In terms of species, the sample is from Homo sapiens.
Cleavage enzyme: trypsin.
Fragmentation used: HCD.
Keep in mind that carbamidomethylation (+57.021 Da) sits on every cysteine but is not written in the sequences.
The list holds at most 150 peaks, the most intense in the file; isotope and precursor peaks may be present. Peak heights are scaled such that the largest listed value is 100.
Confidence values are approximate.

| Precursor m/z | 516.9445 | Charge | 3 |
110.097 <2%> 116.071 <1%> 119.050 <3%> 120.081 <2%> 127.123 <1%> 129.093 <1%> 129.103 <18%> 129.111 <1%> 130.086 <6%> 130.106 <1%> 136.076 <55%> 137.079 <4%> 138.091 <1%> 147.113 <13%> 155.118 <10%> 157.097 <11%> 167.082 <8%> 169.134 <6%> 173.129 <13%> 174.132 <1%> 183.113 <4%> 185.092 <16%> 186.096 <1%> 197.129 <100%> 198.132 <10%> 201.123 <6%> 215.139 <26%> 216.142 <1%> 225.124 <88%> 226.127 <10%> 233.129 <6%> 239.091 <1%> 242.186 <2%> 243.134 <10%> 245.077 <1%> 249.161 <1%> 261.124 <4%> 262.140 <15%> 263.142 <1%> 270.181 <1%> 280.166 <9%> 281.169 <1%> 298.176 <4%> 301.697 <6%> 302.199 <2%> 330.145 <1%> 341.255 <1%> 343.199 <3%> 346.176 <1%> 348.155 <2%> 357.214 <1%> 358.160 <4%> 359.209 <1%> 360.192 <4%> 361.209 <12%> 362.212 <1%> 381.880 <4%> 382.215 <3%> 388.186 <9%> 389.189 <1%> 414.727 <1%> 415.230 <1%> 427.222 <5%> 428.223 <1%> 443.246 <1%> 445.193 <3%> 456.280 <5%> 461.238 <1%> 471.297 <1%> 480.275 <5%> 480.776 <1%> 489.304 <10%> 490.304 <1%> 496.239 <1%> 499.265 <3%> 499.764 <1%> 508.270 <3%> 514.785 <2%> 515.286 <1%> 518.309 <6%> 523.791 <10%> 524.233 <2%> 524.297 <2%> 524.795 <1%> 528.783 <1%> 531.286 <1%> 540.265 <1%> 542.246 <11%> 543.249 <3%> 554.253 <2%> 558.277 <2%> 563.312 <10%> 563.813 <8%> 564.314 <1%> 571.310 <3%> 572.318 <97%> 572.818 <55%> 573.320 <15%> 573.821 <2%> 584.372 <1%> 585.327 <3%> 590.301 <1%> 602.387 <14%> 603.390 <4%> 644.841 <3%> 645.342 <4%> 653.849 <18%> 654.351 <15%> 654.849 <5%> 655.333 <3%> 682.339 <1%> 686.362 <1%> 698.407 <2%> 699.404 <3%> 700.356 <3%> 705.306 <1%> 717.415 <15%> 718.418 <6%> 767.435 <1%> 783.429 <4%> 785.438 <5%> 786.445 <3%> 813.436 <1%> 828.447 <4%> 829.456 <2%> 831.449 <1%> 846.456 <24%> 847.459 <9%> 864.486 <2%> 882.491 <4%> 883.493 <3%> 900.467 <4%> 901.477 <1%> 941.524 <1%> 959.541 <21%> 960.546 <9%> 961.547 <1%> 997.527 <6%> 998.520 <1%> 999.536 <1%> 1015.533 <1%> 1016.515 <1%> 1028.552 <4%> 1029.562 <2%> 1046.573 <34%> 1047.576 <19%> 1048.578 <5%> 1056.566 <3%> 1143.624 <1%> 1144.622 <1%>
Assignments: 147.113 y1 | 262.140 y2 | 361.209 y3 | 489.304 y4 | 602.387 y5 | 301.697 y5++ | 717.415 y6 | 359.209 y6++ | 846.456 y7 | 959.541 y8 | 480.275 y8++ | 1046.573 y9 | 523.791 y9++ | 1143.624 y10 | 572.318 y10++ | 381.880 y10+++ | 653.849 y11++ | 243.134 b2 | 129.103 y1-H2O | 130.086 y1-NH3 | 343.199 y3-H2O | 471.297 y4-H2O | 584.372 y5-H2O | 699.404 y6-H2O | 828.447 y7-H2O | 414.727 y7-H2O++ | 941.524 y8-H2O | 514.785 y9-H2O++ | 563.312 y10-H2O++ | 644.841 y11-H2O++ | 645.342 y11-NH3++ | 225.124 b2-H2O | 388.186 b3-H2O | 215.139 a2 | 157.097 internal PS-CO | 167.082 internal PS-H2O | 173.129 internal SL-CO | 183.113 internal SL-H2O | 185.092 internal PS | 201.123 internal SL | 233.129 internal YP-CO | 242.186 internal LK | 245.077 internal ED | 261.124 internal YP | 280.166 internal PSL-H2O | 298.176 internal PSL | 330.145 internal YPS-H2O | 341.255 internal LKV | 348.155 internal YPS | 357.214 internal DLK | 358.160 internal LED | 427.222 internal PSLE | 445.193 internal SLED | 456.280 internal DLKV | 461.238 internal LYPS | 542.246 internal PSLED | 655.333 internal PSLEDL | 136.076 Y immonium | 130.106 y1-H2O iso1 | 137.079 Y immonium iso1 | 174.132 internal SL-CO iso1 | 186.096 internal PS iso1 | 216.142 a2 iso1 | 226.127 b2-H2O iso1 | 263.142 y2 iso1 | 281.169 internal PSL-H2O iso1 | 302.199 y5++ iso1 | 362.212 y3 iso1 | 382.215 y10+++ iso1 | 389.189 b3-H2O iso1 | 415.230 y7-H2O++ iso1 | 428.223 internal PSLE iso1 | 480.776 y8++ iso1 | 490.304 y4 iso1 | 515.286 y9-H2O++ iso1 | 524.297 y9++ iso1 | 524.795 y9++ iso2 | 543.249 internal PSLED iso1 | 563.813 y10-H2O++ iso1 | 564.314 y10-H2O++ iso2 | 572.818 y10++ iso1 | 573.320 y10++ iso2 | 573.821 y10++ iso3 | 603.390 y5 iso1 | 654.351 y11++ iso1 | 654.849 y11++ iso2 | 718.418 y6 iso1 | 829.456 y7-H2O iso1 | 847.459 y7 iso1 | 960.546 y8 iso1 | 961.547 y8 iso2 | 1047.576 y9 iso1 | 1048.578 y9 iso2 | 1144.622 y10 iso1
Putative peptide: [Acetyl]-SLYPSLEDLKVDK
Probability correct: 0.99
Mods: acetylation on the N-terminus; Calculated mass: 1547.8083 Da; Taxon: Homo sapiens; Precursor neutral mass: 1547.812 Da